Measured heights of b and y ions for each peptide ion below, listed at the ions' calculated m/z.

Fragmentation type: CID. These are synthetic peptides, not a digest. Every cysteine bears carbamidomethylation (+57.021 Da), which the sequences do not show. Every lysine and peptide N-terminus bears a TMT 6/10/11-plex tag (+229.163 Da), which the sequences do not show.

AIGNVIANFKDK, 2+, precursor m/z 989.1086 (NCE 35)
301.2073	9	b1
376.2757	48	y1
414.2914	13	b2
471.3128	7	b3
491.3027	9	y2
585.3558	40	b4
590.8582	4	y6++
647.4002	6	y7++
684.4242	51	b5
696.9344	5	y8++
743.9609	6	b10++
753.9559	6	y9++
782.4666	9	y10++
797.5082	44	b6
801.4744	100	b11++
839.0086	26	y11++
848.5605	23	y3
868.5453	26	b7
995.6290	8	y4
1109.6719	24	y5
1129.6567	11	b9
1180.7090	48	y6
1293.7931	49	y7
1392.8615	9	y8
1486.9146	8	b10
1506.9044	5	y9
1563.9259	23	y10
1601.9415	63	b11
1677.0100	11	y11

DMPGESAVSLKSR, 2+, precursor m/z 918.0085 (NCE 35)
345.1971	26	b1
476.2376	16	b2
538.8349	3	y8++
573.2904	1	b3
619.4089	3	y3
630.3119	2	b4
631.8669	4	y10++
680.3933	15	y11++
732.4929	3	y4
745.9136	100	y12++
759.3544	14	b5
787.4366	4	b11++
819.5250	10	y5
830.9526	5	b12++
846.3865	4	b6
989.6305	5	y7
1016.4920	6	b8
1076.6625	17	y8
1103.5240	2	b9
1205.7051	2	y9
1262.7266	4	y10
1359.7793	31	y11
1490.8198	9	y12
1660.8981	3	b12

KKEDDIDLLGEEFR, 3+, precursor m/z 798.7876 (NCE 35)
322.1874	4	y2
451.2299	2	y3
472.8466	1	b2++
537.3679	2	b3++
580.2725	1	y4
587.4281	10	b1
594.8814	19	b4++
603.8037	1	y10++
637.2940	4	y5
652.3949	26	b5++
708.9369	100	b6++
725.8384	4	y12++
750.3781	2	y6
766.4504	59	b7++
822.9924	5	b8++
863.4622	12	y7
879.5344	4	b9++
908.0452	2	b10++
972.5665	6	b11++
978.4891	1	y8
1037.0878	14	b12++
1091.5731	7	y9
1110.6219	5	b13++
1206.6001	5	y10
1321.6271	1	y11

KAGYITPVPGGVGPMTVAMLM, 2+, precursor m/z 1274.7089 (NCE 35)
587.4281	10	b1
658.4652	5	b2
715.4867	5	b3
721.9422	2	b10++
750.4529	8	b11++
796.3766	6	y7
799.9872	8	b12++
828.4979	11	b13++
877.0243	2	b14++
878.5500	19	b4
893.4293	5	y8
942.5445	16	b15++
950.4508	4	y9
991.6341	34	b5
993.0684	31	b16++
1042.6025	29	b17++
1049.5192	8	y10
1078.1211	100	b18++
1092.6818	58	b6
1106.5406	4	y11
1143.6414	71	b19++
1163.5621	2	y12
1189.7345	4	b7
1200.1833	42	b20++
1260.6149	33	y13
1288.8030	96	b8
1359.6833	1	y14
1385.8557	2	b9
1442.8772	6	b10
1456.7361	22	y15
1499.8987	9	b11
1557.7838	6	y16
1598.9670	35	b12
1655.9885	9	b13
1884.0818	2	b15
1890.9526	1	y19
1961.9897	1	y20
1985.1294	2	b16

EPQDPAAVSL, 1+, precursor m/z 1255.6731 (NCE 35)
359.2128	3	b1
557.3293	2	y6
584.3242	4	b3
699.3511	100	b4
867.4410	7	b6
897.4677	18	y9
938.4781	18	b7
1037.5465	37	b8
1124.5785	12	b9

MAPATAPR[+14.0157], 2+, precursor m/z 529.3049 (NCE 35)
189.1346	32	y1
229.6397	5	y4++
265.1583	3	y5++
286.1874	16	y2
313.6847	5	y6++
349.2032	2	y7++
357.2245	9	y3
361.2107	59	b1
432.2478	71	b2
458.2722	19	y4
600.3377	13	b4
626.3621	100	y6
697.3992	65	y7
701.3854	30	b5
772.4225	93	b6
869.4752	22	b7